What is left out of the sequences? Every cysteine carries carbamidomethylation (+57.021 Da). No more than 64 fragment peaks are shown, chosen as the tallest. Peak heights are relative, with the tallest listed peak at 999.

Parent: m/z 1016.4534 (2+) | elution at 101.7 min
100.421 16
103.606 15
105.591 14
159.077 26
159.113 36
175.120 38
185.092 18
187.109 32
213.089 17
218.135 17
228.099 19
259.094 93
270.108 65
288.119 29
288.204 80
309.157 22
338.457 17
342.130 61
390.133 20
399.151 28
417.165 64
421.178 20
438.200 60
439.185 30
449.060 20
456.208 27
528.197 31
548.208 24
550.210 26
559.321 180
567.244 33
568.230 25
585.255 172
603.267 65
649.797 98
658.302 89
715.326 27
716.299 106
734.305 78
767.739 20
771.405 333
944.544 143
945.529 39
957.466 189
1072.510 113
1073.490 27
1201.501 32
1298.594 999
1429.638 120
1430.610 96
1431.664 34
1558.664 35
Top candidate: SVGTEEMPEDGEPDAAELR (99%)
Modified residues: none
Precursor error: +9.0 ppm
Cleavages seen: 10 of 18
Protein: E3 ubiquitin-protein ligase synoviolin (SYVN1, Q86TM6)
Protein positions: 586-604
Organism: Homo sapiens
Measured neutral mass: 2030.892 Da
Order not fixed by the main ion series: S1-V2, G3-E5, P8-E9, G11-E12, P13-D14, A15-E17
Assigned peaks: y12 1298.594, y7 771.405, y9 957.466, y5 559.321, b6-H2O 585.255, y13 1429.638, y10 1072.510, b7-H2O 716.299, y12^2 649.797, internal EE 259.094, y2 288.204, b7 734.305, internal GTE-H2O 270.108, b6 603.267, internal GTEE 417.165, internal PED 342.130, y1 175.120, a2 159.113, y14 1558.664, b2 187.109, internal PEDGE 528.197, internal GTE 288.119, internal PEDG 399.151, y13^2 715.326, b5-H2O 456.208, internal GT 159.077, internal EEM 390.133, internal PD-CO 185.092, internal PD 213.089

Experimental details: Species sampled: Homo sapiens. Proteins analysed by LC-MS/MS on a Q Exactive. Experimental condition: method: Q Exactive, LC-MS/MS. Fragmentation: HCD.